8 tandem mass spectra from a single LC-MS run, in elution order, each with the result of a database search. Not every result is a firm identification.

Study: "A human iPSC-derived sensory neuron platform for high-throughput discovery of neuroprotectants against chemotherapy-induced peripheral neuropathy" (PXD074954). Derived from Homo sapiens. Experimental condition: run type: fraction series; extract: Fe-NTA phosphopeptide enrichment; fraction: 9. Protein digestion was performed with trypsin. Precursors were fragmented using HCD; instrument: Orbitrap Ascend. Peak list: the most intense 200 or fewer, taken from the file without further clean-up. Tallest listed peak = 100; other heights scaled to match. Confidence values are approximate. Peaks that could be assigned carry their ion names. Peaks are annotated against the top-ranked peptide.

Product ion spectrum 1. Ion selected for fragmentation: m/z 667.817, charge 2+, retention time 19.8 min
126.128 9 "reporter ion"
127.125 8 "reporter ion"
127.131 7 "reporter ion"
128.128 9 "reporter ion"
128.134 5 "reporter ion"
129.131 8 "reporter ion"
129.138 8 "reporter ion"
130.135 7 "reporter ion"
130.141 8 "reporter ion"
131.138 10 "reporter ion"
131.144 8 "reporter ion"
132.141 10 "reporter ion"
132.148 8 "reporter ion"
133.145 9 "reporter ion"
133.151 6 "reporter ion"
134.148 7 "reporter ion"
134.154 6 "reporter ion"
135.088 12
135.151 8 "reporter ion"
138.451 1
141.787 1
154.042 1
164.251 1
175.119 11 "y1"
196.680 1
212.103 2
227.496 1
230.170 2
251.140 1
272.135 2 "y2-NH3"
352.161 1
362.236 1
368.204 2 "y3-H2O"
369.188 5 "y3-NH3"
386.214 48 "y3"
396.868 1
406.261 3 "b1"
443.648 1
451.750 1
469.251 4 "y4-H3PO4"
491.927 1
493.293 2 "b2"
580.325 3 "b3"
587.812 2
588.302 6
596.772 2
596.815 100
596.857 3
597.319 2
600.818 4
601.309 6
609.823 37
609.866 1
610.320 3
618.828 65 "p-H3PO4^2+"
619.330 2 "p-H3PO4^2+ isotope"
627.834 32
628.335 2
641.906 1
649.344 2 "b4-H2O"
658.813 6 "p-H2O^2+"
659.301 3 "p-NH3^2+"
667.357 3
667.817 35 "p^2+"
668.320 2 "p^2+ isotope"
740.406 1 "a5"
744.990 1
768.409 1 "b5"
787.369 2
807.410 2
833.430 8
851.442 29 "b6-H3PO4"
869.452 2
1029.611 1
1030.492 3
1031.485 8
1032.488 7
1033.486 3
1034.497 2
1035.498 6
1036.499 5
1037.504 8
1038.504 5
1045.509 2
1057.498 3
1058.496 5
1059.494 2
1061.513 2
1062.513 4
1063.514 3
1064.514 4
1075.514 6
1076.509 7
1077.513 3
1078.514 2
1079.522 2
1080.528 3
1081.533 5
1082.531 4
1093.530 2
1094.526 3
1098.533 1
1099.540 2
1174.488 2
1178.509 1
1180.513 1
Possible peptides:
#1 (tmtpro)-TSSSTT(ph)PNR (90%)
#2 (tmtpro)-TSSS(ph)TTPNR (5%)
The site of the modification is ambiguous.
Monoisotopic mass: 1333.6200 Da
Share of listed intensity explained: 50%
Residues whose order the peaks leave open: S4-T5, P7-N8

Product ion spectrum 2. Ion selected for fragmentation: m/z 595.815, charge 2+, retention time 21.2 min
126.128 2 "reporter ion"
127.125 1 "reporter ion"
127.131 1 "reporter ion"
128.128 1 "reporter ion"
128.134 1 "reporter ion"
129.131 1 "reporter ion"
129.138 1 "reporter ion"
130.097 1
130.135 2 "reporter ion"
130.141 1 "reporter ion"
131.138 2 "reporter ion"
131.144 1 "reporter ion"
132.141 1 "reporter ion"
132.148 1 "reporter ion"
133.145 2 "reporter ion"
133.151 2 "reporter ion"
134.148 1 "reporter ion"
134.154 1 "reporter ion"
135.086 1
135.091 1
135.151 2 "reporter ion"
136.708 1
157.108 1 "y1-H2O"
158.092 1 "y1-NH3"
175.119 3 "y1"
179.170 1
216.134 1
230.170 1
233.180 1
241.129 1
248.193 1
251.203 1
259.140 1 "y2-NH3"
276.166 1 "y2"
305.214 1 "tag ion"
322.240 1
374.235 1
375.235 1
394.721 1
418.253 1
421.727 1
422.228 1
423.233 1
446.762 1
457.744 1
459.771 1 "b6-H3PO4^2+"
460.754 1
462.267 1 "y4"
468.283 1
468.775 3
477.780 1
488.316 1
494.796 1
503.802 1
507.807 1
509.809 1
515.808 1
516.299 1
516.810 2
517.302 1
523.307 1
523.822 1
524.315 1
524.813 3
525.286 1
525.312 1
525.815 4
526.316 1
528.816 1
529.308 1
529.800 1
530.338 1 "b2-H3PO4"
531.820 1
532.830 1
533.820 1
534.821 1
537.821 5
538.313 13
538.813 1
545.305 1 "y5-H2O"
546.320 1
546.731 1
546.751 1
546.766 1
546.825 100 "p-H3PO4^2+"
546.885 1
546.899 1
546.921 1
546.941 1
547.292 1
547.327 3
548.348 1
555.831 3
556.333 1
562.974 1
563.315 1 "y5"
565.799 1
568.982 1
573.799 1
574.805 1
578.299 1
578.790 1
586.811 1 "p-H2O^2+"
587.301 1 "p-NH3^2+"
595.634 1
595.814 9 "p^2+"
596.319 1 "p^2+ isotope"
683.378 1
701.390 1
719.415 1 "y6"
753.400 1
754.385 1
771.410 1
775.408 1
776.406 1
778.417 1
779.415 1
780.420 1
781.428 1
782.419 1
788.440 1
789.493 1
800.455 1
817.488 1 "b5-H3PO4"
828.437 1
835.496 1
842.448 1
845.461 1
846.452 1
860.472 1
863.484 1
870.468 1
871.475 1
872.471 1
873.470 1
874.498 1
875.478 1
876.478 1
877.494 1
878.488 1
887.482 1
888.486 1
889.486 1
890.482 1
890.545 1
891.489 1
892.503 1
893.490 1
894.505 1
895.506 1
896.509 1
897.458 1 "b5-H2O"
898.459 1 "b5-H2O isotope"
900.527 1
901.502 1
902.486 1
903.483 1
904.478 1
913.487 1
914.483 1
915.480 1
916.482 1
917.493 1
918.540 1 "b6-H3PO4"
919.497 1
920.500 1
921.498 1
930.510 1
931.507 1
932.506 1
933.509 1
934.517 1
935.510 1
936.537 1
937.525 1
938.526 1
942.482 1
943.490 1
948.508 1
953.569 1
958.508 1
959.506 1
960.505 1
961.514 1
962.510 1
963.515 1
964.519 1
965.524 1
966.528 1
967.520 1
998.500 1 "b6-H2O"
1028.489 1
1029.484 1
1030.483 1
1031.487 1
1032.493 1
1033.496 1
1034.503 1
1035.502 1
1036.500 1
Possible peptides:
#1 (tmtpro)-S(ph)RTSVTR (30%)
#2 (tmtpro)-SRTS(ph)VTR (15%)
#3 (tmtpro)-SRT(ph)SVTR (10%)
#4 (tmtpro)-SRTSVT(ph)R (10%)
The site of the modification is ambiguous.

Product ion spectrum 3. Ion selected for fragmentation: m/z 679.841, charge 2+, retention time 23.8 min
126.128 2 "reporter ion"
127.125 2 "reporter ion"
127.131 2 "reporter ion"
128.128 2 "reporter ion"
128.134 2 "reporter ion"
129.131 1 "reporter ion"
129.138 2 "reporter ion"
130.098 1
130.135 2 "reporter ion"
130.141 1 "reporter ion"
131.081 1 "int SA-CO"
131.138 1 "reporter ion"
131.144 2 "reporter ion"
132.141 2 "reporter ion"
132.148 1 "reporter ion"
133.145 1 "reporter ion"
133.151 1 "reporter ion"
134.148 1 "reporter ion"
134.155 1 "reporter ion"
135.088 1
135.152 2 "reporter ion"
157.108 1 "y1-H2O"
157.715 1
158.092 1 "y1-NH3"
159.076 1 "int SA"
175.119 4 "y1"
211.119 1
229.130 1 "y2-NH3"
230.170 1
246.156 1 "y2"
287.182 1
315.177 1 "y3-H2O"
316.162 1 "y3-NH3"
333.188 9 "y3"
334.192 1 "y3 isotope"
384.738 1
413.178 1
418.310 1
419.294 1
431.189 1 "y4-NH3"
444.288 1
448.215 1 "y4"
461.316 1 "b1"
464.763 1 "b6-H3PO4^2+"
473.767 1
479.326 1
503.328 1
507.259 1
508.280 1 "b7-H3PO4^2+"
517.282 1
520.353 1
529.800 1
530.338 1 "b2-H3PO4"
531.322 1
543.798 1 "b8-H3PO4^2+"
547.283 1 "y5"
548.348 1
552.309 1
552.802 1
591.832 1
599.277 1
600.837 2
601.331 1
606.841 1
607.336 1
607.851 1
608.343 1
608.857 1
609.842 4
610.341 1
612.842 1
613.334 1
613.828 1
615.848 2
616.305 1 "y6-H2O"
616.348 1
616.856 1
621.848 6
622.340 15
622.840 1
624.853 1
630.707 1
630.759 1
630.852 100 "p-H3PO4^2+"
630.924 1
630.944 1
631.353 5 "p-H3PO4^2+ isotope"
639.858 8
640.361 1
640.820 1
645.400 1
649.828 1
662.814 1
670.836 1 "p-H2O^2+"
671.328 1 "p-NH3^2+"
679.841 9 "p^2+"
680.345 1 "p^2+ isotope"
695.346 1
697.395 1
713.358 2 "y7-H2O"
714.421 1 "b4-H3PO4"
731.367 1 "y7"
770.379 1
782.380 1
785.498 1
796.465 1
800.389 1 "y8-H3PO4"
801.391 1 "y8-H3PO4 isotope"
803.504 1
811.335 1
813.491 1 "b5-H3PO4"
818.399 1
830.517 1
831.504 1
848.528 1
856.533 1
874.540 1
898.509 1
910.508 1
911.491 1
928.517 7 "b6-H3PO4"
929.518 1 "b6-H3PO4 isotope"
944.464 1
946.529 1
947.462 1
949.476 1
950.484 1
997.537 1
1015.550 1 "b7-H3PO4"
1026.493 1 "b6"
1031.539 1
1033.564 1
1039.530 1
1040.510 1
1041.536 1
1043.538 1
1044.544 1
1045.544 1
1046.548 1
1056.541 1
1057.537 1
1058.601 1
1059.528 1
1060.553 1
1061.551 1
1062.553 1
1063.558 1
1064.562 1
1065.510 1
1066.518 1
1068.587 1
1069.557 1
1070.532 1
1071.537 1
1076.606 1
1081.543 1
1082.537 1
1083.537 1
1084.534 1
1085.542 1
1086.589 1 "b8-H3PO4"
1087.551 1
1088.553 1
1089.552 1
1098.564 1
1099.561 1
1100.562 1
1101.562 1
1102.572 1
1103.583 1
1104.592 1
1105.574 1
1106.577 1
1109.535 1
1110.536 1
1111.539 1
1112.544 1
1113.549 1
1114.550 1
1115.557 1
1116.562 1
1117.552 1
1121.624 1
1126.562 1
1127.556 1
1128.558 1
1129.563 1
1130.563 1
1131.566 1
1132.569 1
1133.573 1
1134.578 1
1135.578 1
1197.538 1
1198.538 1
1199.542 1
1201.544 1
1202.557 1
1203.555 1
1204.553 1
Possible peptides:
#1 (tmtpro)-RS(ph)PSVDSAR (65%)
#2 (tmtpro)-RSPS(ph)VDSAR (30%)
The site of the modification is ambiguous.

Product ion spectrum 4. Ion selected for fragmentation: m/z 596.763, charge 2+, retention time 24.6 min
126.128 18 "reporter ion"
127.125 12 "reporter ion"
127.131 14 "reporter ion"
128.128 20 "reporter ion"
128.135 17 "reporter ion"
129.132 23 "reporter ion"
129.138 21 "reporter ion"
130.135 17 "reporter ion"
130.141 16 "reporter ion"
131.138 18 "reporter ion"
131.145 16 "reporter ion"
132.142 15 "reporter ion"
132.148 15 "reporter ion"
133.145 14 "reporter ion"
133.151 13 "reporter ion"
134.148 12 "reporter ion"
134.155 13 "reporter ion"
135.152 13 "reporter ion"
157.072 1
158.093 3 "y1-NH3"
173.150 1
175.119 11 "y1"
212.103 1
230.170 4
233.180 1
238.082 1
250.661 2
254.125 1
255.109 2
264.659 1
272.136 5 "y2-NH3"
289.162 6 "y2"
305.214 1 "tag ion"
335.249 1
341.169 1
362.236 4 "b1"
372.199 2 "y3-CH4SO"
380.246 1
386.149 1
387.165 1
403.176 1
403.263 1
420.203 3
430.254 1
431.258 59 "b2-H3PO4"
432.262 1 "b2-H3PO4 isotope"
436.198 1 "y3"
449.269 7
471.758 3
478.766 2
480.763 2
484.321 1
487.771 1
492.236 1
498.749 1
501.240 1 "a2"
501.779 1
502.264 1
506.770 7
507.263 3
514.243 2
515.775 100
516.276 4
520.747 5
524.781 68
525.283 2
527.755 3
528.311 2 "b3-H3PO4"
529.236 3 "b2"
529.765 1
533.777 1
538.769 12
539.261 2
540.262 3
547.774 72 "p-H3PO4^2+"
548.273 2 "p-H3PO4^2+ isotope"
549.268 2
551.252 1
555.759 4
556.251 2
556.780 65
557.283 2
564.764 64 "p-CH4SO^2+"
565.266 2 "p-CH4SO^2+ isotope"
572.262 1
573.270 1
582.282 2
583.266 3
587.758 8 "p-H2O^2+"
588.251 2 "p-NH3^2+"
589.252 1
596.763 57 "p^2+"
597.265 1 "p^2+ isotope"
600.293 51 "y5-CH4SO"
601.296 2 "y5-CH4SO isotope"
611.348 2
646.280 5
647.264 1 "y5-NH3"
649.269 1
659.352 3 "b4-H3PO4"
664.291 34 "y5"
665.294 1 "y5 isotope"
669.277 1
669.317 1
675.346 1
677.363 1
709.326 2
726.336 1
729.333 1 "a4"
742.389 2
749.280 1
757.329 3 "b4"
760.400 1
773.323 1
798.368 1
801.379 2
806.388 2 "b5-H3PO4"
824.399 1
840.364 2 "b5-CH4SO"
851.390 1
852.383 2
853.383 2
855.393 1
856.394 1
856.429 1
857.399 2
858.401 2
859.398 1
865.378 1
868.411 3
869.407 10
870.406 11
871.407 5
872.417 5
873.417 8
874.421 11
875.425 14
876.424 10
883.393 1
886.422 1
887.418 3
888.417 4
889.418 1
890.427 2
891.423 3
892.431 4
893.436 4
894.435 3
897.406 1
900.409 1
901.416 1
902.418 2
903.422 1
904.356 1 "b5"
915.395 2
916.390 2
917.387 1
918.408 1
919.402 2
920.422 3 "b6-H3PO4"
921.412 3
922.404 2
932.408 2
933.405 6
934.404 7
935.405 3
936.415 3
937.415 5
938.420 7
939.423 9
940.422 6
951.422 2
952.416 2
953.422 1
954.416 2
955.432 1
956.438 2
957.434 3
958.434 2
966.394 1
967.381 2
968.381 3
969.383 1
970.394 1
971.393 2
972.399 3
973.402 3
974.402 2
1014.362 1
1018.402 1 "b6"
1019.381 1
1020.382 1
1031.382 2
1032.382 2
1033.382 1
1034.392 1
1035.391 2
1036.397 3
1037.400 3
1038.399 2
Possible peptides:
#1 (tmtpro)-GS(ph)PMM(ox)NR (65%)
#2 (tmtpro)-GS(ph)PM(ox)MNR (30%)
The site of the modification is ambiguous.

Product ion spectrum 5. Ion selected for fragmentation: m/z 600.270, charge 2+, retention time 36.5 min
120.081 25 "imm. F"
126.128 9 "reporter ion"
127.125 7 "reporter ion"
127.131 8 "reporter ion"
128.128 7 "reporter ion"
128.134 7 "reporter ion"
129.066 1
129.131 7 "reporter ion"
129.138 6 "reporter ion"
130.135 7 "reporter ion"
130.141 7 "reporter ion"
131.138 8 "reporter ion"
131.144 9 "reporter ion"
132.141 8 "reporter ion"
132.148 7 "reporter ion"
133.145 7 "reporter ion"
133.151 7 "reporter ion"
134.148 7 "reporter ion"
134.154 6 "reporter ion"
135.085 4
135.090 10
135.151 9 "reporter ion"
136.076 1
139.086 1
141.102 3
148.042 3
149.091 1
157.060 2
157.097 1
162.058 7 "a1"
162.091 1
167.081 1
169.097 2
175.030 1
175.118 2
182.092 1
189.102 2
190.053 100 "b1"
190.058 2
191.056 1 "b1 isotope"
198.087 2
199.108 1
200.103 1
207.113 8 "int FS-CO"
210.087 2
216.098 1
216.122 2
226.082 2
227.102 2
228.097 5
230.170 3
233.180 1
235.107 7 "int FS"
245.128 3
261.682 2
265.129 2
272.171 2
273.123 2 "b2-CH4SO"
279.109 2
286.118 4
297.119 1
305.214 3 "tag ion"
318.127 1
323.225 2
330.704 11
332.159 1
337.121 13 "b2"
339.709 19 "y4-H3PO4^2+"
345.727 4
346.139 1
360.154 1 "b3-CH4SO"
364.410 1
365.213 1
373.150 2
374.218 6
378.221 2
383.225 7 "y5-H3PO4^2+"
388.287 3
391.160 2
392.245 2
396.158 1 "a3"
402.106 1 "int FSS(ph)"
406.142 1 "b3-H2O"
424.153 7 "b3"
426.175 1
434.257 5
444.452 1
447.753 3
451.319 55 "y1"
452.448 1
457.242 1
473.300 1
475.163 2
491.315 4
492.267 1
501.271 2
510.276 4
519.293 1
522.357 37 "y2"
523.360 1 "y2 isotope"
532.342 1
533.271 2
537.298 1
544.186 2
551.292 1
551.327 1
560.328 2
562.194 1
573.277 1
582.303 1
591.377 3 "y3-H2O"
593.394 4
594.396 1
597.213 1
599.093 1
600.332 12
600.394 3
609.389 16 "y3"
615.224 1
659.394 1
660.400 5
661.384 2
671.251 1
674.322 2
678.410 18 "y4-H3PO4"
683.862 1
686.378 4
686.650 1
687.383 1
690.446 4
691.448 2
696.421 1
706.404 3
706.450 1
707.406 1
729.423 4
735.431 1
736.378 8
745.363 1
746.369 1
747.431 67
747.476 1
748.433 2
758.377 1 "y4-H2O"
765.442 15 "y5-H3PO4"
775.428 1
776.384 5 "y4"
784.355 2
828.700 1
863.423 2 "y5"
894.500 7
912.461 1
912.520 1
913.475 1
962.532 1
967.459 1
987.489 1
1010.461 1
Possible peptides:
#1 (ac)-M(ox)FSS(ph)SAK(tmtpro) (98%)
Monoisotopic mass: 1198.5266 Da
Share of listed intensity explained: 61%
Residues whose order the peaks leave open: none

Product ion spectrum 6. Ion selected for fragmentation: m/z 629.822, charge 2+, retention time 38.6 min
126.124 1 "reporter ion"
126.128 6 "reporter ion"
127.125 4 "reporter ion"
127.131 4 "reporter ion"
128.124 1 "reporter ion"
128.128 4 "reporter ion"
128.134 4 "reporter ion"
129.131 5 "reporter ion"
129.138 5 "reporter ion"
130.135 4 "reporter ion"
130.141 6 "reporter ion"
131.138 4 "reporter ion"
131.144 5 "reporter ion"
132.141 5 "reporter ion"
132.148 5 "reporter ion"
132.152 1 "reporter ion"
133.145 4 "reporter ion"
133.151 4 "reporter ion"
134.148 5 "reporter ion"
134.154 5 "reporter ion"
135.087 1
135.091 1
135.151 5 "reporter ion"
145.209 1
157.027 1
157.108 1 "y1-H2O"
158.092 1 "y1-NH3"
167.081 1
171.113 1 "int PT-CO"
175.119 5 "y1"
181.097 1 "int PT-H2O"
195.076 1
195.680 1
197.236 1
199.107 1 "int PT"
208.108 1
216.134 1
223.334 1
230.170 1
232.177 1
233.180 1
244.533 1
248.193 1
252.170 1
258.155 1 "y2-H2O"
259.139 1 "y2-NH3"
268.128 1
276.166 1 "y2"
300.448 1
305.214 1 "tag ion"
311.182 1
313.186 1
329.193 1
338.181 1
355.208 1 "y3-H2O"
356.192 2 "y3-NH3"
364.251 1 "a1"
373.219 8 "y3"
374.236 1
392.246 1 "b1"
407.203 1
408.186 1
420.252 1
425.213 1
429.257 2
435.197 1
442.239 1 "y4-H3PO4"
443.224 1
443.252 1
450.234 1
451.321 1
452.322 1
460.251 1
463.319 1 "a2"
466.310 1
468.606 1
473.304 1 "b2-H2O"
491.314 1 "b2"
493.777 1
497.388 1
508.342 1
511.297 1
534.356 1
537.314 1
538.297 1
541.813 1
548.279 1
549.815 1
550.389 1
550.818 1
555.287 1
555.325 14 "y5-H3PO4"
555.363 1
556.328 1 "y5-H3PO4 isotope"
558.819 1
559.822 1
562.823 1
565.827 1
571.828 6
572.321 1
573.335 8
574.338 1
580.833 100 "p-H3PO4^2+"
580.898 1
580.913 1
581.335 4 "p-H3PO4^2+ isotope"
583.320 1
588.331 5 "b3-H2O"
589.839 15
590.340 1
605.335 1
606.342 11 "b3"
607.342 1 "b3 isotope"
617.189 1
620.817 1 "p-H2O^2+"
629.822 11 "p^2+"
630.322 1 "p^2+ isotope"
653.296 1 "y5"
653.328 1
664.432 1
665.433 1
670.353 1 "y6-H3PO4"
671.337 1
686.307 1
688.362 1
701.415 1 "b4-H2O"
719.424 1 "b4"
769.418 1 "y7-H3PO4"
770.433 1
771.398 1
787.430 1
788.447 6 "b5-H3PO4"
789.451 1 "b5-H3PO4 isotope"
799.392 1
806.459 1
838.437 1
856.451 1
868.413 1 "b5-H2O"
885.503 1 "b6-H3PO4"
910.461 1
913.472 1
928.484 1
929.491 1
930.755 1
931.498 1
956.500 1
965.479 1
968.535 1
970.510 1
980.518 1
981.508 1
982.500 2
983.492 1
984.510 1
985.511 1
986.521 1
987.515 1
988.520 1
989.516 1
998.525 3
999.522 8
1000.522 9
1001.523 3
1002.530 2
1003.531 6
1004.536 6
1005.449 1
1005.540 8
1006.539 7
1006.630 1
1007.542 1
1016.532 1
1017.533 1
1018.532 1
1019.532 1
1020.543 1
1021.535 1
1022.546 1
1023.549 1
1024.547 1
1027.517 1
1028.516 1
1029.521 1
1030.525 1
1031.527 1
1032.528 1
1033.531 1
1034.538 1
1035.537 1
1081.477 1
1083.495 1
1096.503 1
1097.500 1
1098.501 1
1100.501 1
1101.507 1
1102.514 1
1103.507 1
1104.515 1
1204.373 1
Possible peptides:
#1 (tmtpro)-SVDIS(ph)PTR (98%)
Monoisotopic mass: 1257.6291 Da
Share of listed intensity explained: 65%
Residues whose order the peaks leave open: none

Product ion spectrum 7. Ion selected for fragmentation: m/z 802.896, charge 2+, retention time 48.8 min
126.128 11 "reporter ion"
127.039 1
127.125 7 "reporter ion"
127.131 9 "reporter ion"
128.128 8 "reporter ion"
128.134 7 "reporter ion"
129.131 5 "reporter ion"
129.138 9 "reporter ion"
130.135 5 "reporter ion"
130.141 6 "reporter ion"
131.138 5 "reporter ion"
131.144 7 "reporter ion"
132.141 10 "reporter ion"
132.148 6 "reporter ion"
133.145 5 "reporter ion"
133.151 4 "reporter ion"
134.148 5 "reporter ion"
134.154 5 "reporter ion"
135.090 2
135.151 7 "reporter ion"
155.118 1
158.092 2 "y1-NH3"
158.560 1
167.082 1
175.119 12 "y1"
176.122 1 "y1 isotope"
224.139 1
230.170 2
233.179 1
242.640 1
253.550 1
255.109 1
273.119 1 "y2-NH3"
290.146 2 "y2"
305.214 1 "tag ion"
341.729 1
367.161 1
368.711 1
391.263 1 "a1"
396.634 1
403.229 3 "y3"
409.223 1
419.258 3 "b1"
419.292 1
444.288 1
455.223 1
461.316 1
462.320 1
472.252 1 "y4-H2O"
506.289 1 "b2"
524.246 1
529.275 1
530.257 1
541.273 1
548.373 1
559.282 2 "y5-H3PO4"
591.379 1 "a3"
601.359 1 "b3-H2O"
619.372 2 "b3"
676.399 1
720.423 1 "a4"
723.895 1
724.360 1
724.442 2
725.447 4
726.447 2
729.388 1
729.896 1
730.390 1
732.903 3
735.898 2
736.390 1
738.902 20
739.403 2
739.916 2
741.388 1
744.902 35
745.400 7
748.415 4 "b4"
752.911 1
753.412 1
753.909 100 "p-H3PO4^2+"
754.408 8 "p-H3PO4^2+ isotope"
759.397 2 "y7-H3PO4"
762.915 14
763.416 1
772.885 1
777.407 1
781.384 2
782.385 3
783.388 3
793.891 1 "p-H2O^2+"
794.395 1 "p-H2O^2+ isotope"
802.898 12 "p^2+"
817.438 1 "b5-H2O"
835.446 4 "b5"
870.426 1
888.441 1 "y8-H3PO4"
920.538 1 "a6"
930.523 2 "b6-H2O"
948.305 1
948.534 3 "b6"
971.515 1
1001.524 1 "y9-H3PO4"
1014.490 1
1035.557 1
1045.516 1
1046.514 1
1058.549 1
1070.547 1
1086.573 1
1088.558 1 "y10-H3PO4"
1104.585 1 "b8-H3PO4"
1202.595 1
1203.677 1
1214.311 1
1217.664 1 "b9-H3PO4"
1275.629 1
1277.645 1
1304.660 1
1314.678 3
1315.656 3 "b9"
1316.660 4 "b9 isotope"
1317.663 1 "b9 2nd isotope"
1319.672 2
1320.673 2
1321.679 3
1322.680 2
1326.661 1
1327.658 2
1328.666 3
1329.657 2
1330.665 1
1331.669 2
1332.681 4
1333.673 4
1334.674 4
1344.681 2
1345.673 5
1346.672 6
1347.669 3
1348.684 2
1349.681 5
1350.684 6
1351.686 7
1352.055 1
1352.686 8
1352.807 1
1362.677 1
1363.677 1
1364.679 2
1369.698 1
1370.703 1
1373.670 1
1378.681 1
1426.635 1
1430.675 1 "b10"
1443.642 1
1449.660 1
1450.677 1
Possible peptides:
#1 (tmtpro)-NSLESIS(ph)SIDR (55%)
#2 (tmtpro)-NSLESISS(ph)IDR (45%)
The site of the modification is ambiguous.

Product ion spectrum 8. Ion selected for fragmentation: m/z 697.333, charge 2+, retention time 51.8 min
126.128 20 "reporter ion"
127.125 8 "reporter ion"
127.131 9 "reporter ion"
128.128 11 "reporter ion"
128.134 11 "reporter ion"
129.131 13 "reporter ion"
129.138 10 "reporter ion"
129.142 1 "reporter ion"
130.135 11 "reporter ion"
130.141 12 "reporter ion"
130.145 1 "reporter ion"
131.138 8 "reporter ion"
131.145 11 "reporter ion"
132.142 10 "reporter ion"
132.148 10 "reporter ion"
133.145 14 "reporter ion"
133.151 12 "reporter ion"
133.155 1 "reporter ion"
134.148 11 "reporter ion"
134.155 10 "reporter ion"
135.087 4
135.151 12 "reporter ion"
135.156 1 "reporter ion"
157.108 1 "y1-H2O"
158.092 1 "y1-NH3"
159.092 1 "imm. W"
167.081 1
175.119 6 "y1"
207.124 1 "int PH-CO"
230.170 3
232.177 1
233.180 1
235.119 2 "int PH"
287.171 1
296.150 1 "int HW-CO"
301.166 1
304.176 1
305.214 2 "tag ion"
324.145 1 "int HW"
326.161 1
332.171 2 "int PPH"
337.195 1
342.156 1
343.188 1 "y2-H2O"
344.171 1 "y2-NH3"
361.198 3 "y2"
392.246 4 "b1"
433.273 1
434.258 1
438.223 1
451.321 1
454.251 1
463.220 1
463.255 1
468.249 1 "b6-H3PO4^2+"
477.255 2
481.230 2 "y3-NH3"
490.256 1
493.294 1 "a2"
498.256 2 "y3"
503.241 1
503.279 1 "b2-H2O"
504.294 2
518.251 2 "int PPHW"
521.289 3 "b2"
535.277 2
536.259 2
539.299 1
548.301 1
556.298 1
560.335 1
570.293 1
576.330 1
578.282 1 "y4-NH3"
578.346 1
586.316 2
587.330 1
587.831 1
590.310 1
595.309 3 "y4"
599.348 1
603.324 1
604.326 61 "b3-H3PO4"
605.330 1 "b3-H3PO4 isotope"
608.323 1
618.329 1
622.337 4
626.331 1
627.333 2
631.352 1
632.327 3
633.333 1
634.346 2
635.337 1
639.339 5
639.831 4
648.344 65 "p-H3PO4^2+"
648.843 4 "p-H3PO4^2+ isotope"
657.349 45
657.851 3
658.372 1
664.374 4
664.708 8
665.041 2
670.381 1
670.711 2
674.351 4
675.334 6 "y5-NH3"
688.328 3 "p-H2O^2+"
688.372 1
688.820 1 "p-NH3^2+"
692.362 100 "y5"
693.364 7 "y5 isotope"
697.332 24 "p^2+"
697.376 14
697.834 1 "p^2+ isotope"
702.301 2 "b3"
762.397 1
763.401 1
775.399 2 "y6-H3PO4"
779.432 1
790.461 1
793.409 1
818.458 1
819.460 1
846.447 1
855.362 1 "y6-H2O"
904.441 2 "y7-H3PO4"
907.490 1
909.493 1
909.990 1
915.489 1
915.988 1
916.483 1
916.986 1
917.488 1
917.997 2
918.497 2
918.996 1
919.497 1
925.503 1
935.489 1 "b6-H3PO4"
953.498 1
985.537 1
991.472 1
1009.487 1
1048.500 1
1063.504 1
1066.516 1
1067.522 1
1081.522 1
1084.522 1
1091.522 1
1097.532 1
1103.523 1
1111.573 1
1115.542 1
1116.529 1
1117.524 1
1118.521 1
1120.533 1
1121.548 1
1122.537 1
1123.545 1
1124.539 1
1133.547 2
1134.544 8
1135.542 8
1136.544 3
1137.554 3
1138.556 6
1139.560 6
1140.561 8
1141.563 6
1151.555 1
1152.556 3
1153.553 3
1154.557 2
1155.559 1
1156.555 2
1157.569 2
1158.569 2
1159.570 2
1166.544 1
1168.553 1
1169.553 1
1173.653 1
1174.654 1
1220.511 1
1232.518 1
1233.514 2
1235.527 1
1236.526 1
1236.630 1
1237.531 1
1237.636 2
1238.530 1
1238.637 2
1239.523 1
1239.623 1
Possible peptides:
#1 (tmtpro)-SET(ph)PPHWR (99%)
Monoisotopic mass: 1392.6512 Da
Share of listed intensity explained: 66%
Residues whose order the peaks leave open: none